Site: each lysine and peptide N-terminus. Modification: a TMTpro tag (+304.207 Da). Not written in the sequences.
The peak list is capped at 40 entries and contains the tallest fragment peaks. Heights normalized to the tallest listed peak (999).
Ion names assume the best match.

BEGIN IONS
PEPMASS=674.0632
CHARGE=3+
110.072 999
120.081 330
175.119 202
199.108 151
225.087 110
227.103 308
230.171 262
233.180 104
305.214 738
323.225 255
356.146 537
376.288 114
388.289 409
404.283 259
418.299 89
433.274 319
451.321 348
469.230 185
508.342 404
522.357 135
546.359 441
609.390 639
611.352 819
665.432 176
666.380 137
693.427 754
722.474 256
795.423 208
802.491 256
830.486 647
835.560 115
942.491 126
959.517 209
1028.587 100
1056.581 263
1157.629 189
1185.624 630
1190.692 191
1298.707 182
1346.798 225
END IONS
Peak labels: 451.32 y1, 508.34 y2, 609.39 y3, 722.47 y4, 835.56 y5, 1190.69 y8, 433.27 b1, 546.36 b2, 693.43 b3, 830.49 b4, 1056.58 b6, 1185.62 b7, 1298.71 b8, 665.43 a3, 802.49 a4, 1028.59 a6, 1157.63 a7, 199.11 int. PE-CO, 227.10 int. PE, 356.15 int. PEQ[Deamidated], 469.23 int. PEQ[Deamidated]L, 110.07 immonium H, 120.08 immonium F, 305.21 intact tag
Putative IDs: {"QLFHPEQ[Deamidated]LITGK": "likely", "QIFHPEQ[Deamidated]LITGK": "long shot"}
These differ only by I and L, which have the same mass.

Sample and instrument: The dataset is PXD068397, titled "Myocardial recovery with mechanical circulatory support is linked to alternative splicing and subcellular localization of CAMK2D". Organism: Homo sapiens. Digestion protease: trypsin. What were the spectra measured on? Q Exactive HF-X. Note that fragments of known charge are reported as if singly charged.